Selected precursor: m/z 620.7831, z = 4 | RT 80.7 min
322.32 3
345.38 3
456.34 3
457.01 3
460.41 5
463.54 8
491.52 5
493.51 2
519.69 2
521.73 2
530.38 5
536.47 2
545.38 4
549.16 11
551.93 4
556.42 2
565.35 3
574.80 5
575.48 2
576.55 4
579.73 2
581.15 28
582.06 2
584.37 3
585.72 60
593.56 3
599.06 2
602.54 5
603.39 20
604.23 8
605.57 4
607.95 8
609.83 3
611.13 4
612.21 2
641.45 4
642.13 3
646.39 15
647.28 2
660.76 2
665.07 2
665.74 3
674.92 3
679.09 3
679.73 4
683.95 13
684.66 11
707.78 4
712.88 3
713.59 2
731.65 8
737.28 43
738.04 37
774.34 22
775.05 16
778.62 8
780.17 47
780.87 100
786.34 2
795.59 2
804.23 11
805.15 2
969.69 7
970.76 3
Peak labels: b5 545.38, y15^3 607.95, y16^3 646.39, y17^3 683.95, y18^3 737.28, y19^3 780.17, y13^2 804.23
Rank 1: AAEC(cam)LDVDEC(cam)HRVPPPC(pam)DLGR
Assignment confidence: 0.45
Alternative assignments: none
Precursor neutral mass: 2479.103 Da

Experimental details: Source organism: Homo sapiens. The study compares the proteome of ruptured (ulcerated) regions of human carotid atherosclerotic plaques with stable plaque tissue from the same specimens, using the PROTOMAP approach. Sample details: material: carotid atherosclerotic plaque tissue; clinical group: carotid atherosclerosis; method: SDS-PAGE in-gel tryptic digest, label-free LC-MS/MS; fraction: gel band 2. Digestion enzyme: trypsin. Spectra were acquired by CID fragmentation. The fragment scans are low resolution (about ±0.5 m/z).